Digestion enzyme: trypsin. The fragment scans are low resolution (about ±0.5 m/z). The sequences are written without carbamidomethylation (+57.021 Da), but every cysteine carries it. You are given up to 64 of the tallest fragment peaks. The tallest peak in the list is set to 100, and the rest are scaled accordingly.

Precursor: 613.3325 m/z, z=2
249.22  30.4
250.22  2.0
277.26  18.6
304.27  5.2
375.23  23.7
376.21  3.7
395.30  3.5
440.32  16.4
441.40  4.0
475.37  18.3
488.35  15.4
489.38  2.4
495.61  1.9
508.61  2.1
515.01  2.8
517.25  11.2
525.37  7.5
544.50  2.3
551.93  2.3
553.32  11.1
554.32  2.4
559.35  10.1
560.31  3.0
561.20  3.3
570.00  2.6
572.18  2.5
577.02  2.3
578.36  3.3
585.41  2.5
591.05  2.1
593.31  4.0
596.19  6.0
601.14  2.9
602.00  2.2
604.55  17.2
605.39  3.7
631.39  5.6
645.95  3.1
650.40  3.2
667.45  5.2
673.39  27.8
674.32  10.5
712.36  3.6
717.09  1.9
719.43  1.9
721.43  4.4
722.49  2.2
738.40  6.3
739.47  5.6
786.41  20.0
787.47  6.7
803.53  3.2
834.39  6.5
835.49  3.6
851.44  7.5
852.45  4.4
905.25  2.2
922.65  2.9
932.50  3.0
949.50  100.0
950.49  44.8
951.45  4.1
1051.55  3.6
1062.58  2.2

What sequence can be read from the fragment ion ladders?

Precursor m/z 613.3325, charge 2+, neutral mass 1224.650 Da.

y-ion series, C-terminus onward, starting at 19.018 (water plus a proton):
y2 304.27: +285.25 = tentatively E + R, or V + W, order unknown
y3 375.23: +70.96 = A
y4 488.35: +113.12 = L/I
y5 559.35: +71.00 = A
y6 673.39: +114.04 = N
y7 786.41: +113.02 = L/I
y8 949.50: +163.09 = Y
y9 1062.58: +113.08 = L/I
Between the last y ion and the whole peptide (MH+): 163.08 = Y

The b ladder begins at 1.007 (a proton) and is read from the N-terminus:
b2 277.26: +276.25 = tentatively E + F, or E + M(+15.99), or L/I + Y, order unknown
b3 440.32: +163.06 = Y
b4 553.32: +113.00 = L/I
b5 667.45: +114.13 = N
b6 738.40: +70.95 = A
b7 851.44: +113.04 = L/I
b8 922.65: +71.21 = A
b9 1051.55: +128.90 = E
Step from the final b ion to the whole peptide (MH+ - H2O): 156.10 = R

YIYLNALAER, calculated mass 1224.650 Da, is the peptide that was matched. The steps do not tell L from I, so the letters chosen there are not shown by the ladders.

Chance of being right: 0.99
Fragment annotation: 304.27 -> y2, 375.23 -> y3, 488.35 -> y4, 559.35 -> y5, 673.39 -> y6, 786.41 -> y7, 949.50 -> y8, 475.37 -> y8²⁺, 1062.58 -> y9, 277.26 -> b2, 440.32 -> b3, 553.32 -> b4, 667.45 -> b5, 738.40 -> b6, 851.44 -> b7, 922.65 -> b8, 1051.55 -> b9, 932.50 -> y8-NH3, 650.40 -> b5-NH3, 721.43 -> b6-NH3, 834.39 -> b7-NH3, 249.22 -> a2, 525.37 -> a4, 604.55 -> p-H2O²⁺, 376.21 -> y3 isotope, 441.40 -> b3 isotope, 489.38 -> y4 isotope, 554.32 -> b4 isotope, 560.31 -> y5 isotope, 674.32 -> y6 isotope, 722.49 -> b6-NH3 isotope, 787.47 -> y7 isotope, 835.49 -> b7-NH3 isotope, 852.45 -> b7 isotope, 950.49 -> y8 isotope